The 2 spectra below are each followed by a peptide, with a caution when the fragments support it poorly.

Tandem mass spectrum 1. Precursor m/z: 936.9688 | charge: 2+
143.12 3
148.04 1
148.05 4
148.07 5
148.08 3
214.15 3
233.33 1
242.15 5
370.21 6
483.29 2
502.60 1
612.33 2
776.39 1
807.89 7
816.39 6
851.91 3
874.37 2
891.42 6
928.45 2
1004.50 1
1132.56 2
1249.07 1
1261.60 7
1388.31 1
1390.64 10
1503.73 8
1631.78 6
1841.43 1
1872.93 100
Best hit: [Carbamidomethyl]-IAQLEEQLDNETKER (confidence 0.80)
Matched peaks:
y6+ 776.39
y7+ 891.42
y8+ 1004.50
y9+ 1132.56
y10+ 1261.60
y11+ 1390.64
y12+ 1503.73
y13+ 1631.78
y13++ 816.39
y14++ 851.91
b2+ 242.15
b3+ 370.21
b4+ 483.29
b5+ 612.33
y13-NH3++ 807.89
a1+ 143.12
a2+ 214.15
prec-NH3++ 928.45
prec+ 1872.93

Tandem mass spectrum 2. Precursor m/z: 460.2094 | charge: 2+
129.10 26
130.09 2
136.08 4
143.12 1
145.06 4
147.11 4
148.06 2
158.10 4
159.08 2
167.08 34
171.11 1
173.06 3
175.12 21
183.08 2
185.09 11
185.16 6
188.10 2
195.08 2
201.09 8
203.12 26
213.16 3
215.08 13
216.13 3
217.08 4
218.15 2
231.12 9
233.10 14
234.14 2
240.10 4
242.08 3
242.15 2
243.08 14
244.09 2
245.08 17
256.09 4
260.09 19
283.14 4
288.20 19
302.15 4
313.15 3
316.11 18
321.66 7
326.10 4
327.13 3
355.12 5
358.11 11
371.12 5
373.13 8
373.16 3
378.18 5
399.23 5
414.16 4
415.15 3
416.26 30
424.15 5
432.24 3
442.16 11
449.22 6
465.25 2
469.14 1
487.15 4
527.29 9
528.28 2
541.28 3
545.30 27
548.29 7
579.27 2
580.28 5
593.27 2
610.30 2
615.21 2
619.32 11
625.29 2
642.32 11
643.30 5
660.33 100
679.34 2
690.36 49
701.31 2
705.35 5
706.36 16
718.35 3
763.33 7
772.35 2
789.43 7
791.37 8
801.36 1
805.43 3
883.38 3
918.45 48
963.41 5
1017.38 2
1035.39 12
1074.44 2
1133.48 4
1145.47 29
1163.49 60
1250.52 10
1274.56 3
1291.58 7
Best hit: [Carbamidomethyl]-SDLEDQR (confidence 0.25); or SD[Carbamidomethyl]LEDQR (confidence 0.10); or DSGDDAALR (confidence 0.05)
Matched peaks for the leading candidate:
y1+ 175.12
y5+ 660.33
b1+ 145.06
b2+ 260.09
y5-H2O+ 642.32
y5-NH3+ 643.30
y5-H2O++ 321.66
b2-H2O+ 242.08

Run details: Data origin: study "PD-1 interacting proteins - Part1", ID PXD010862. Sample source (organism): Mus musculus. The enzyme used for digestion was trypsin. Mass spectrometer: Orbitrap Fusion Lumos. Processing: isotope clusters collapsed and converted to charge 1; other peaks left as measured.